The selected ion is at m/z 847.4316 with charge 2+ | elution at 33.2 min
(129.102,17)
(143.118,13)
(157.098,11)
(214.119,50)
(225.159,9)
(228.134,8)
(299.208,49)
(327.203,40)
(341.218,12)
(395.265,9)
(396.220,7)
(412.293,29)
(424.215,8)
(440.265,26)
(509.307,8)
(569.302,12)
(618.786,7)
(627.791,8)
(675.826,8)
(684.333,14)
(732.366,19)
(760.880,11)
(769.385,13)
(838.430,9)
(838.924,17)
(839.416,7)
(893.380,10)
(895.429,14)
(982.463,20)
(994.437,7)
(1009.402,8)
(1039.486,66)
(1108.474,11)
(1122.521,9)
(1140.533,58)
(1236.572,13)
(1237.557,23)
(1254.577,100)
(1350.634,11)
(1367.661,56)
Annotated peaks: 129.102 = a2 | 157.098 = b2 | 214.119 = b3 | 228.134 = int LN | 299.208 = a4 | 327.203 = b4 | 341.218 = int LLN | 440.265 = y3 | 569.302 = y4 | 618.786 = y10-H2O++ | 627.791 = y10++ | 675.826 = y11-NH3++ | 684.333 = y11++ | 732.366 = y5 | 760.880 = y13-NH3++ | 769.385 = y13++ | 838.430 = prec-H2O++ | 838.924 = prec-NH3++ | 895.429 = y6 | 982.463 = y7 | 1039.486 = y8 | 1122.521 = y9-H2O | 1140.533 = y9 | 1350.634 = y11-NH3 | 1367.661 = y11
Proposed peptide: GVGLLNTGSYYEH[Carbamidomethyl]VK
Confidence in the match: moderate
Precursor neutral mass: 1692.849 Da

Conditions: The sample under study is from Homo sapiens. Recorded for this sample: strain: HEK293A; material: cell lysate immunoprecipitate; extract: S-protein agarose pull-down, SDS-PAGE gel slices, trypsin digest. The sample was digested using trypsin. The peptide ions were fragmented by HCD; the mass spectrometer was LTQ Orbitrap Elite.